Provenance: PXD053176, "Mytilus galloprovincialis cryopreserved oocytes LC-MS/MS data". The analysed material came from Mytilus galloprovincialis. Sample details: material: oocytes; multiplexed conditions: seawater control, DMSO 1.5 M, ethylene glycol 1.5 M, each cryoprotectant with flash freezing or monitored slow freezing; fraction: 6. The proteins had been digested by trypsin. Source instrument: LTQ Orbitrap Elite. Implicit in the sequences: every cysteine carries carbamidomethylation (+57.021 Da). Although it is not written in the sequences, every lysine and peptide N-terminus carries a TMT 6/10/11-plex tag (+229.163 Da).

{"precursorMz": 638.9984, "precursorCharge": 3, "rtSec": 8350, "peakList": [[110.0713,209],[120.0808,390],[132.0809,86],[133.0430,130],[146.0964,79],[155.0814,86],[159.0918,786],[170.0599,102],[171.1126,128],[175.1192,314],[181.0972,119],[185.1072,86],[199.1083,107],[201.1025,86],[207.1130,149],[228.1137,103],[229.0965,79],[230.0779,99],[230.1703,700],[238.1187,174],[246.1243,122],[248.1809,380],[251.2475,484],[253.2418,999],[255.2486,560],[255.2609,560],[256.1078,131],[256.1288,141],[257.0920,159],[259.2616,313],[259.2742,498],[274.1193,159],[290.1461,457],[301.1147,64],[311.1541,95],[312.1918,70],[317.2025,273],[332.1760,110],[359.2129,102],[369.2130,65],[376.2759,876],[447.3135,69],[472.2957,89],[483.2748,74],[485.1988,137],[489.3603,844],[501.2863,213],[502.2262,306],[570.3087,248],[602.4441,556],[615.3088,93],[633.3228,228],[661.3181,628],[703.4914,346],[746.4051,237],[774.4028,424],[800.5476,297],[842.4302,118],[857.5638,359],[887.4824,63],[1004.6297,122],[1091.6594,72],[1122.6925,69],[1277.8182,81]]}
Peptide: SPSCLLADNILPDDR (confidence 99%)
PTMs: only the fixed ones | Chemical formula: C78[13C]4H136N21[15N]O28S | Monoisotopic mass: 1913.9720 Da | Explained intensity: 27% | Organism: Mytilus galloprovincialis
Assignments: {"230.1703": "tag ion", "661.3181": "b4", "290.1461": "y2", "774.4028": "b5", "175.1192": "y1", "502.2262": "y4", "317.2025": "b1", "746.4051": "a5", "633.3228": "parent-17^3", "501.2863": "b3", "485.1988": "y4-17", "133.0430": "immonium C(cam)", "842.4302": "y7", "615.3088": "y5", "483.2748": "b3-18", "301.1147": "internal-ADN", "887.4824": "b6"}